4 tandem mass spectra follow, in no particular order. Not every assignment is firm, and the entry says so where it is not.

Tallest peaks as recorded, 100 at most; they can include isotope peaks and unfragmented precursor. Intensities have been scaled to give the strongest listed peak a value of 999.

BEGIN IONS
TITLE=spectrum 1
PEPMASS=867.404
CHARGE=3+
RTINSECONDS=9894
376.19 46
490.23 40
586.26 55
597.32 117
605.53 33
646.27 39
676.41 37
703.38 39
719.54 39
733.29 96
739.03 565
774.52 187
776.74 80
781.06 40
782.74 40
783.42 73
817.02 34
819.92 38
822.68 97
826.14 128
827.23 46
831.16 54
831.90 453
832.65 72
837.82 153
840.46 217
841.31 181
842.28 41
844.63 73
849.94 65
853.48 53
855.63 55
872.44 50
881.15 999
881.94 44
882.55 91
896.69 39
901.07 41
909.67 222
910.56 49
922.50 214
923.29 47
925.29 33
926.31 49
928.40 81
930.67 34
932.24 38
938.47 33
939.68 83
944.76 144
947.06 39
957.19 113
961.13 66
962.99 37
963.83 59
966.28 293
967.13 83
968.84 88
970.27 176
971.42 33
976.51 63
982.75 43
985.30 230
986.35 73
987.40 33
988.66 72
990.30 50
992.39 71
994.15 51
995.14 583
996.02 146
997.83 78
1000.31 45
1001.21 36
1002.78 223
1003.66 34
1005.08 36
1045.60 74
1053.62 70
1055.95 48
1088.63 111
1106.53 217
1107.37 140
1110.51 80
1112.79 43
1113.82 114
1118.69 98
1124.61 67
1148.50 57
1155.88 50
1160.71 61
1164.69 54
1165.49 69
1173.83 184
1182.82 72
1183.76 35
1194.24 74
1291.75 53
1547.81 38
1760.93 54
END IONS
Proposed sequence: (tmt)-VYINYYDMNAANVGWN(deam)GSTFA (prob. 85%); else another sequence or form (prob. 15%)
Elemental formula: C116[13C]4H167N26[15N]O36S
Backbone bonds with an ion: 13 of 20
Protein: Macrophage migration inhibitory factor (Mif, P34884)
Residues: 95-115
Assigned peaks:
ion	m/z
y6	597.32
b3	605.53
b4	719.54
b10++	739.03
b11++	774.52
y7	783.42
b12-H2O++	822.68
y8	840.46
b13++	881.15
b5	882.55
b14++	909.67
y9-NH3	922.50
y9	939.68
b15++	1002.78
b6	1045.60
y10	1053.62
b17++	1088.63
y11-H2O	1106.53
y11-H2O M+1	1107.37
y11	1124.61
b7	1160.71
b19-H2O++	1173.83
b8	1291.75
b11	1547.81
b13	1760.93

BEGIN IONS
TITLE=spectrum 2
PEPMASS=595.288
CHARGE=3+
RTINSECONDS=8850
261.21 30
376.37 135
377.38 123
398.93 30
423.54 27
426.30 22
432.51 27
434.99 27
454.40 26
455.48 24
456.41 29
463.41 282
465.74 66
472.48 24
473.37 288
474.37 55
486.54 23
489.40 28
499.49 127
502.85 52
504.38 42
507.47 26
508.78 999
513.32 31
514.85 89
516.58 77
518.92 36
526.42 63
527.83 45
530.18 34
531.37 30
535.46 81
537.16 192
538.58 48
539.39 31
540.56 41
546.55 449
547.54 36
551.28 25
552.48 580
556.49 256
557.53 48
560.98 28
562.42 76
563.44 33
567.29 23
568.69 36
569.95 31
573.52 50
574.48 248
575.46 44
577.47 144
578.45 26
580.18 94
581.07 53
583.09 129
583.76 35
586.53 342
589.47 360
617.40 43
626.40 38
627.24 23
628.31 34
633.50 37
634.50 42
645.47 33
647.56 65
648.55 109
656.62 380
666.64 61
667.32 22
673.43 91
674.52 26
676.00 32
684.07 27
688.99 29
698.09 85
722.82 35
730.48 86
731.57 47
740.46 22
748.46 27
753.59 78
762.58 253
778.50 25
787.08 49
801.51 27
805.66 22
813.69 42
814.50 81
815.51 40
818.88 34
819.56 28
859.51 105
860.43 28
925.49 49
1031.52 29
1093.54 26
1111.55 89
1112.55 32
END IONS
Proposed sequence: (tmt)-AGDTVGEGDLLVELE with a calcium ion in place of two protons (+37.947 Da); the site is not settled (prob. 90%)
Protein: Propionyl-CoA carboxylase alpha chain, mitochondrial (Pcca, Q91ZA3)
Residues: 710-724
Assigned peaks:
ion	m/z
y2	261.21
b3	473.37
b3 M+1	474.37
b4	574.48
b4 M+1	575.46
precursor-H2O+++	589.47
b5	673.43
b5 M+1	674.52
b6	730.48
b6 M+1	731.57
b13++	762.58
b7	859.51
b7 M+1	860.43
y8	925.49
b9	1031.52
y10	1111.55
y10 M+1	1112.55

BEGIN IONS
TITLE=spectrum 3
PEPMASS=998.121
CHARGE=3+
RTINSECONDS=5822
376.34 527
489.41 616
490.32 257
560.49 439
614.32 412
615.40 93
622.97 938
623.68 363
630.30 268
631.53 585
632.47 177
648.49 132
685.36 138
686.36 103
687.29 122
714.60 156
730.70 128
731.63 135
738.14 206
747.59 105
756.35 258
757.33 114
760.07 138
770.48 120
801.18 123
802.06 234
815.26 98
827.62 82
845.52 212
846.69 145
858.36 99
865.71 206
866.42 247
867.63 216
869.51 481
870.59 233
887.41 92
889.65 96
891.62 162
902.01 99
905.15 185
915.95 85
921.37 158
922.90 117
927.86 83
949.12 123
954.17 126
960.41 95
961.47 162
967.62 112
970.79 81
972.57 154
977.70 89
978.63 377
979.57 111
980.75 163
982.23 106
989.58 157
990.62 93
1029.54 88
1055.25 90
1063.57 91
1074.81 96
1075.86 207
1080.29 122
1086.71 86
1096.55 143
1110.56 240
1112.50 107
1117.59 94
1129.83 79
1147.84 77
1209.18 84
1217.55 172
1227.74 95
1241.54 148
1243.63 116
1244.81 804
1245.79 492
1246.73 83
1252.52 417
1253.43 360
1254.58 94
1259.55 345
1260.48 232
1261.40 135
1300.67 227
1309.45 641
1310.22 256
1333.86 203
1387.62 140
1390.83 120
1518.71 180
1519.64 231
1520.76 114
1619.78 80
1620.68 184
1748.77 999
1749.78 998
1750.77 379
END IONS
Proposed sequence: M(ox)TEQPMMC(cam)AYC(cam)VTEPSAGSDVAAIK(tmt) (prob. 45%); else MTEQPM(ox)MC(cam)AYC(cam)VTEPSAGSDVAAIK(tmt) (prob. 25%); else MTEQPMM(ox)C(cam)AYC(cam)VTEPSAGSDVAAIK(tmt) (prob. 20%)
The fragments leave the site open.
Protein: Medium-chain specific acyl-CoA dehydrogenase, mitochondrial (Acadm, P45952)
Residues: 149-173
Assigned peaks (best match):
ion	m/z
y1	376.34
y2	489.41
y2 M+1	490.32
y3	560.49
y11++	622.97
y4	631.53
y4 M+1	632.47
y5	730.70
y13++	738.14
b12++	760.07
y6-H2O	827.62
y6	845.52
y6 M+1	846.69
y16++	949.12
y8	989.58
y8 M+1	990.62
b19++	1074.81
b9	1096.55
y10-H2O	1129.83
y10	1147.84
y11-NH3	1227.74
b10-H2O	1241.54
y11	1244.81
y11 M+1	1245.79
b23++	1252.52
b10	1259.55
b10 M+1	1260.48
b24++	1309.45
b12	1518.71
b13	1619.78
b14	1748.77
b14 M+1	1749.78

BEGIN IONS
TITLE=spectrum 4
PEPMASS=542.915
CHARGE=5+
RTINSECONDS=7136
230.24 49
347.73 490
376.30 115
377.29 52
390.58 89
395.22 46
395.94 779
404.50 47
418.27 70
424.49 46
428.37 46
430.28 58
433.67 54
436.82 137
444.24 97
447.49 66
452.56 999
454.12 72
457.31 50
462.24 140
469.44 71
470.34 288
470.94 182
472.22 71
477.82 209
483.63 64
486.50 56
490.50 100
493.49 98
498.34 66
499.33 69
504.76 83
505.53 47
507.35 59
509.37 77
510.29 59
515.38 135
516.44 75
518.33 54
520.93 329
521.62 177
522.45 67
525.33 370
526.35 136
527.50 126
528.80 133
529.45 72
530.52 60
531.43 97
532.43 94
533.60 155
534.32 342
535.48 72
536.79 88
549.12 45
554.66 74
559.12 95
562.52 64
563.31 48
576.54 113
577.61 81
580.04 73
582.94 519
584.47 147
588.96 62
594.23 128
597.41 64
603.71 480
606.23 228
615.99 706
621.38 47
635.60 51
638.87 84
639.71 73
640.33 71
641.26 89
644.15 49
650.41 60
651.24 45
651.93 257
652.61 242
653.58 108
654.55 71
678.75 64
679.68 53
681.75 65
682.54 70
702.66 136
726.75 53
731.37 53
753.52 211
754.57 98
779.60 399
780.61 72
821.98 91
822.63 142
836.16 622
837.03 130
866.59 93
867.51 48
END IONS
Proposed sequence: (tmt)-AFTGFIVEADTPGIHIGK(tmt)K(tmt) + a sodium ion in place of a proton (+21.982 Da) (site open) (prob. 90%)
Protein: Medium-chain specific acyl-CoA dehydrogenase, mitochondrial (Acadm, P45952)
Residues: 218-236
Assigned peaks:
ion	m/z
y1	376.30
y3++	395.94
y4++	452.56
y5++	520.93
y12+++	582.94
b4 or y7++	606.23
y13+++	615.99
b10++	651.93
b11++ or y15+++	702.66
b5	753.52
b5 M+1	754.57
b13++	779.60
b14++	836.16
b6	866.59
b6 M+1	867.51

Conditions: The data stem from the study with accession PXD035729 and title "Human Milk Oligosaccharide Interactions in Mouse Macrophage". In terms of species, the sample is from Mus musculus. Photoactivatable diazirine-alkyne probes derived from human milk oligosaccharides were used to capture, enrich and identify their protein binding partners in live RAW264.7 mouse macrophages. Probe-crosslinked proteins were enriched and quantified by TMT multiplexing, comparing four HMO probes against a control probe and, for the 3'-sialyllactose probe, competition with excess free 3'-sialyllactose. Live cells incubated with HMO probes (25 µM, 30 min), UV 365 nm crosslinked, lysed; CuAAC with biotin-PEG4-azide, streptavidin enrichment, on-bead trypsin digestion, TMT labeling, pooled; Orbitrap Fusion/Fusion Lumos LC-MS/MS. Sample conditions: strain: RAW 264.7; material: macrophage cells; extract: streptavidin enrichment of probe-crosslinked proteins. The digestion used trypsin. Acquired with CID fragmentation. Fragment tolerance: 0.5 m/z.